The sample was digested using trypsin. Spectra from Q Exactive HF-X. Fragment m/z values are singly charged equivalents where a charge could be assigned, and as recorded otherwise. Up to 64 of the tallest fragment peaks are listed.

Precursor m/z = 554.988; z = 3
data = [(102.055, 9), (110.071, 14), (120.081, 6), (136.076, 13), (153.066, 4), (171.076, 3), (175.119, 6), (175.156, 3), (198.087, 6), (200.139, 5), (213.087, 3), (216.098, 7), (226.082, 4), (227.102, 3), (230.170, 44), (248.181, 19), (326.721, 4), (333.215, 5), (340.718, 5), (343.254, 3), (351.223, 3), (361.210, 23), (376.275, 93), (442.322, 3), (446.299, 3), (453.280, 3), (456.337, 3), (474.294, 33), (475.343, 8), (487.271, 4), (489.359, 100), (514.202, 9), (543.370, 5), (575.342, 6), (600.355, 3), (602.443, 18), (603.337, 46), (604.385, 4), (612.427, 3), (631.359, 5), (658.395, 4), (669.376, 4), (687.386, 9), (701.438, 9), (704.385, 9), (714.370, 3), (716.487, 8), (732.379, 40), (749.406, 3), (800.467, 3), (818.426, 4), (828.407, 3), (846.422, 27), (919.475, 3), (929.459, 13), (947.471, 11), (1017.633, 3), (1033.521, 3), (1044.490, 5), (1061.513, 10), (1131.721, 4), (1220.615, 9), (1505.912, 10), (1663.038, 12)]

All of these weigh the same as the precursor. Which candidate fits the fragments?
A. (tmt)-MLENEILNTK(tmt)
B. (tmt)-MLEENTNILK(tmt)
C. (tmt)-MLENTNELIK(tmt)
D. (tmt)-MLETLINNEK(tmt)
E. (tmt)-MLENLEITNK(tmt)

Answer: B

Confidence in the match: near certain, 99%
Peak identities:
m/z 489.359: y2
m/z 376.275: y1
m/z 603.337: b3
m/z 230.170: tag ion
m/z 732.379: b4
m/z 474.294: b2
m/z 846.422: b5
m/z 361.210: b1
m/z 602.443: y3
m/z 929.459: b6-H2O
m/z 947.471: b6
m/z 1061.513: b7
m/z 102.055: imm(E)
m/z 704.385: a4
m/z 716.487: y4
m/z 216.098: int. NT
m/z 198.087: int. NT-H2O
m/z 575.342: a3
m/z 333.215: a1
m/z 1044.490: b7-NH3
m/z 818.426: a5
m/z 714.370: b4-H2O
m/z 919.475: a6
m/z 446.299: a2
m/z 1033.521: a7
m/z 828.407: b5-H2O